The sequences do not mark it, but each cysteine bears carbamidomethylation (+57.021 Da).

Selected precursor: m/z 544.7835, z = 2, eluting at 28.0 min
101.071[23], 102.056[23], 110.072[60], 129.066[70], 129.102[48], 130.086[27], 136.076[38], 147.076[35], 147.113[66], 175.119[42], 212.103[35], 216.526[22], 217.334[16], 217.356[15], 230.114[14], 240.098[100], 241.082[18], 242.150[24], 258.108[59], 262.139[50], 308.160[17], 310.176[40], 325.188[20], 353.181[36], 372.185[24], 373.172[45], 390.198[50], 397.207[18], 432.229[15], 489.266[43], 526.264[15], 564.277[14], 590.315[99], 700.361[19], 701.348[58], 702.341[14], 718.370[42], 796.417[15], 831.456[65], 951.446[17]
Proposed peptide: EQLQTVQDK (confident, 99%)
Modified residues: none; Chemical formula: C45H77N13O18; Matched intensity: 64%; Cleavages seen: 7 of 8; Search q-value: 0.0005; Protein: Ankyrin-2 (ANK2, Q01484); Protein's organism: Homo sapiens; Precursor neutral mass: 1087.552 Da
Peak identities:
y1: 147.113
y2: 262.139
y3: 390.198
y4: 489.266
y5: 590.315
y6: 718.370
y7: 831.456
b2: 258.108
y1-H2O: 129.102
y1-NH3: 130.086
y3-H2O: 372.185
y3-NH3: 373.172
y6-H2O: 700.361
y6-NH3: 701.348
b2-H2O: 240.098
b2-NH3: 241.082
b3-H2O: 353.181
a1: 102.056
a2: 230.114
QL internal: 242.150
Imm-Q: 101.071

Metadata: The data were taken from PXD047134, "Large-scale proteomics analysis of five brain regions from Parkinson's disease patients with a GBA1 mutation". The material is from Homo sapiens. Experimental condition: material: brain tissue; clinical group: idiopathic Parkinson's disease. Digestion of the proteins employed trypsin. Fragmentation was carried out by HCD, with Q Exactive HF as the instrument.